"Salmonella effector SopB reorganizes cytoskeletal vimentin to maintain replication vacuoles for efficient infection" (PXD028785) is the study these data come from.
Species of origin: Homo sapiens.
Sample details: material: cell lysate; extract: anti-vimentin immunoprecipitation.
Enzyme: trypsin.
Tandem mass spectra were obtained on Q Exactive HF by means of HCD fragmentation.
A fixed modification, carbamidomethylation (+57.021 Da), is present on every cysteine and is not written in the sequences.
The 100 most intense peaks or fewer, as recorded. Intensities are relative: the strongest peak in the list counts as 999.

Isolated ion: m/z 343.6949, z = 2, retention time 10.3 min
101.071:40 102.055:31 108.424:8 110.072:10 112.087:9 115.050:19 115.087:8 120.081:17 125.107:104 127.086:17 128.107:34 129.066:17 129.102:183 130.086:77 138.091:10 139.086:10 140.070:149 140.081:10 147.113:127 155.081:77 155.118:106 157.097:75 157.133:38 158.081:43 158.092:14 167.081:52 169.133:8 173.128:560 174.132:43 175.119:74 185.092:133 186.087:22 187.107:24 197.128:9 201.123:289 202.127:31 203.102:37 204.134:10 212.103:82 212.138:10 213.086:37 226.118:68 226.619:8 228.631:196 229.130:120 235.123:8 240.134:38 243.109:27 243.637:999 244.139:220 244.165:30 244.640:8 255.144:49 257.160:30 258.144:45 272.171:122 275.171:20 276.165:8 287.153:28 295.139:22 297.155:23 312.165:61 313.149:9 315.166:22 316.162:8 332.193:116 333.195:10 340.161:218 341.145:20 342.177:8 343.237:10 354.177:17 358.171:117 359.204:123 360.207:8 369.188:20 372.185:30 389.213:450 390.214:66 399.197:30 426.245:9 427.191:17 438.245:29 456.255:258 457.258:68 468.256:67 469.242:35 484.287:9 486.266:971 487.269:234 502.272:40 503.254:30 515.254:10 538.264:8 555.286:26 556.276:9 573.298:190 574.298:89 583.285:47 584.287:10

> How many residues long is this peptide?
The peptide has 7 residues.

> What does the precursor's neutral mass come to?
685.375 Da [(m/z − 1.00728) × 2].

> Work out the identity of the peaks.
| m/z | ion |
|---|---|
| 147.113 | y1 |
| 275.171 | y2 |
| 332.193 | y3 |
| 389.213 | y4 |
| 486.266 | y5 |
| 243.637 | y5^2+ |
| 573.298 | y6 |
| 287.153 | y6^2+ |
| 201.123 | b2 |
| 129.102 | y1-18 |
| 130.086 | y1-17 |
| 257.160 | y2-18 |
| 258.144 | y2-17 |
| 315.166 | y3-17 |
| 372.185 | y4-17 |
| 469.242 | y5-17 |
| 235.123 | y5-17^2+ |
| 555.286 | y6-18 |
| 556.276 | y6-17 |
| 173.128 | a2 |
| 115.050 | internal GG |
| 127.086 | internal PG-28 |
| 155.081 | internal PG |
| 157.097 | internal SP-28 |
| 158.092 | internal GQ-28 |
| 167.081 | internal SP-18 |
| 185.092 | internal SP |
| 186.087 | internal GQ |
| 212.103 | internal PGG |
| 243.109 | internal GGQ |
| 340.161 | internal PGGQ |
| 101.071 | Imm-Q |
| 174.132 | a2 iso1 |
| 202.127 | b2 iso1 |
| 244.139 | y5^2+ iso1 |
| 244.640 | y5^2+ iso2 |
| 333.195 | y3 iso1 |
| 390.214 | y4 iso1 |
| 487.269 | y5 iso1 |
| 574.298 | y6 iso1 |

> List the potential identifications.
LSPGGQK [firm, 99%]

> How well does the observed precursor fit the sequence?
m/z (calc) = 343.6952; error = -0.9 ppm.

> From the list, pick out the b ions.
b2.

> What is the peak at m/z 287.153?
The signal at m/z 287.153 corresponds to y6^2+, namely the last 6 residues (SPGGQK), charge 2+.